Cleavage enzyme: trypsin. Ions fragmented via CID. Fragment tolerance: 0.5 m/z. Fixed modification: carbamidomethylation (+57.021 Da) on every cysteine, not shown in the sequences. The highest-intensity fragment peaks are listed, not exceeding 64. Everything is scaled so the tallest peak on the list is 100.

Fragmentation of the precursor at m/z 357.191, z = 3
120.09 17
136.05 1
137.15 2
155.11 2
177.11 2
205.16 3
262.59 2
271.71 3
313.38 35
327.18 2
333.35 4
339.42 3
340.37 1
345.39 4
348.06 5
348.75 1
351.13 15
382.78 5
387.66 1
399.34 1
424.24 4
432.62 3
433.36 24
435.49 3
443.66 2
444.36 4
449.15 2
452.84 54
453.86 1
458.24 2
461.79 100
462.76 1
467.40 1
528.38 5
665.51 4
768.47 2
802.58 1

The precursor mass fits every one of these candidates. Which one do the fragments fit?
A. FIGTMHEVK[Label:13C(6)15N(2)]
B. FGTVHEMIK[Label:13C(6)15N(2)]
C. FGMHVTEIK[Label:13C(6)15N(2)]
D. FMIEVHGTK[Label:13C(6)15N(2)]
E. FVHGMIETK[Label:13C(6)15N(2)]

B, that is, FGTVHEMIK[Label:13C(6)15N(2)]. Matching b and y ions: 4 for A, 12 for B, 6 for C, 5 for D and 3 for E.

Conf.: confident
Assigned peaks:
ion	m/z
y8^2	461.79
y8-H2O^2	452.84
y7^2	433.36
imm(F)	120.09
precursor-H2O^3	351.13
y4	528.38
y6^2	382.78
y5^2	333.35
y5	665.51
b2	205.16
b5^2	271.71
y1-H2O	137.15
b8^2	458.24
a2	177.11